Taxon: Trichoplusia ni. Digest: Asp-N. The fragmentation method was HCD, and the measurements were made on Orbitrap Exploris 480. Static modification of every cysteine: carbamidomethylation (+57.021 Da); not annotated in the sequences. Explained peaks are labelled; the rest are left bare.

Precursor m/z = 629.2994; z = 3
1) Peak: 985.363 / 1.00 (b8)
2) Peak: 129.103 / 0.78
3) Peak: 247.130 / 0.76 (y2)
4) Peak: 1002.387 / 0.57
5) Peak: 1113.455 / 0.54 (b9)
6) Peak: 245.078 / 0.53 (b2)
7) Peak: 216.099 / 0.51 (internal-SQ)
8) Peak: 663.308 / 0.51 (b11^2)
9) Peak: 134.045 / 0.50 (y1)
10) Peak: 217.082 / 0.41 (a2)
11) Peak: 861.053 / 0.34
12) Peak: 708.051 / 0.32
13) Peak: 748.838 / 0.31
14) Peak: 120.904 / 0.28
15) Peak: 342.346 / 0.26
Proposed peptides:
1) DEIDHDMEKIVSQVLD | fairly confident, 90%
PTMs: none
Intensity explained: 63%
Backbone bonds with an ion: 6 of 15
Protein's organism: Trichoplusia ni
Order not fixed by the main ion series: D1-E2, I3-E8, I10-V11, S12-V14